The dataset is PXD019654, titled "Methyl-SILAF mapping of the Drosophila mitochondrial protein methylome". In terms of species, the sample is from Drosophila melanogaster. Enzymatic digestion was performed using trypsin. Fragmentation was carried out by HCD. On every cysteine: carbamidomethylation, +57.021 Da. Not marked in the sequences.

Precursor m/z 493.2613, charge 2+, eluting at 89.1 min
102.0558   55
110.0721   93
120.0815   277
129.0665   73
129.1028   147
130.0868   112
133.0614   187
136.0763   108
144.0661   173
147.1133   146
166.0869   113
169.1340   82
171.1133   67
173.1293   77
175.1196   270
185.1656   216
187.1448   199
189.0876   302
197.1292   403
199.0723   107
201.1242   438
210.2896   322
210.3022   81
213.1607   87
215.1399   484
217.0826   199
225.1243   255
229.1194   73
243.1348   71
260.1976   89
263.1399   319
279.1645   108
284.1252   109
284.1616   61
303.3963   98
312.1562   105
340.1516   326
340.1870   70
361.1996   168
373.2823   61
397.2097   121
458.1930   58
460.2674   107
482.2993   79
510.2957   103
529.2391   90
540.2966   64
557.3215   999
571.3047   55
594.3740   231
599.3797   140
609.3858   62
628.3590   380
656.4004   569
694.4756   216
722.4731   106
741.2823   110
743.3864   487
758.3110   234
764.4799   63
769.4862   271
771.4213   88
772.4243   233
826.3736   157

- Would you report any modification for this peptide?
  No.

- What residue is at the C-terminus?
  Arginine, written R.

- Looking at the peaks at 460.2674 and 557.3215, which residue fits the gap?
  The gap equals 97.0541 and corresponds to proline (P), which has a residue mass of 97.0528.

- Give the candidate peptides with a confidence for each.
  ELDAPVWR
Probability: 99%

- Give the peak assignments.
  102.06	a1+
175.12	y1+
215.14	a2+
225.12	b2-H2O+
243.13	b2+
279.16	y4++
284.13	int. DAP
340.15	b3-H2O+
361.20	y2+
397.21	int. LDAP
460.27	y3+
540.30	y4-NH3+
557.32	y4+
628.36	y5+
743.39	y6+

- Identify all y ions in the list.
  y1, y2, y3, y4, y5 and y6.

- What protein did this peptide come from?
  Pyruvate dehydrogenase E1 component subunit beta, mitochondrial (Pdhb, Q7K5K3), residues 313 to 320.

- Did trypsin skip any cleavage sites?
  No.

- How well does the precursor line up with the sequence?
  Since the calculated m/z is 493.2587, the error works out to +5.2 ppm.